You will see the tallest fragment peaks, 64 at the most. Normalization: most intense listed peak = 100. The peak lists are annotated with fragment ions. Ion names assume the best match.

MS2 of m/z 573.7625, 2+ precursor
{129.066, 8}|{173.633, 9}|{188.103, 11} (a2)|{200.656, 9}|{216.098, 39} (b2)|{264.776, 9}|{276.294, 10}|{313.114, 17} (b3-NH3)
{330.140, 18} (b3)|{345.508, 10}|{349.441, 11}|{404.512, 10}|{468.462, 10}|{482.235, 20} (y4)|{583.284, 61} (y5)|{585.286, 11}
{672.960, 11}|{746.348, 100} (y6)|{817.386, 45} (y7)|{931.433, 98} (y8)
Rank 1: TNNAYTGYSR, probability 0.99
PTMs: none; Formula: C48H71N15O18; Monoisotopic mass: 1145.5102 Da; Explained intensity: 79%; Species: Trichoplusia ni; Observed mass: 1145.510 Da

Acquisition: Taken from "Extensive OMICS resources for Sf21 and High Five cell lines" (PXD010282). Organisms in this study: Spodoptera frugiperda and Trichoplusia ni. Cleavage enzyme: trypsin. Fragments with a clear isotope pattern were recalculated as singly charged ions.